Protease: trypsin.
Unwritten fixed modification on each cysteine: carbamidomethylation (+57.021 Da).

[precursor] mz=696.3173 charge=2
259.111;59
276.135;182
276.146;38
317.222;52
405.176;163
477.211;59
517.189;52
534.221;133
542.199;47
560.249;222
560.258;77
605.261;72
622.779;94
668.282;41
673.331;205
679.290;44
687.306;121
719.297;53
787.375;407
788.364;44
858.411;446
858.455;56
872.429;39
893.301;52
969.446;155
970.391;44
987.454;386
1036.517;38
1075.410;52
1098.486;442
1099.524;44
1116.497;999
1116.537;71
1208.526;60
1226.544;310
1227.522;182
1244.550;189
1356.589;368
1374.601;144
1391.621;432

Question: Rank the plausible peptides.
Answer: FQEEANIY(ph)AVK, secure

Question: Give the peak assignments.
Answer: 259.111 is b2-NH3, 276.135 is b2, 317.222 is y3, 405.176 is b3, 517.189 is b4-NH3, 534.221 is b4, 542.199 is internal ANIY(ph), 560.249 is y4, 605.261 is b5, 622.779 is y10 2+, 673.331 is y5, 687.306 is prec-H2O 2+, 719.297 is b6, 787.375 is y6, 858.411 is y7, 969.446 is y8-H2O, 987.454 is y8, 1075.410 is b8, 1098.486 is y9-H2O, 1116.497 is y9, 1226.544 is y10-H2O, 1227.522 is b10-H2O, 1244.550 is y10, 1391.621 is prec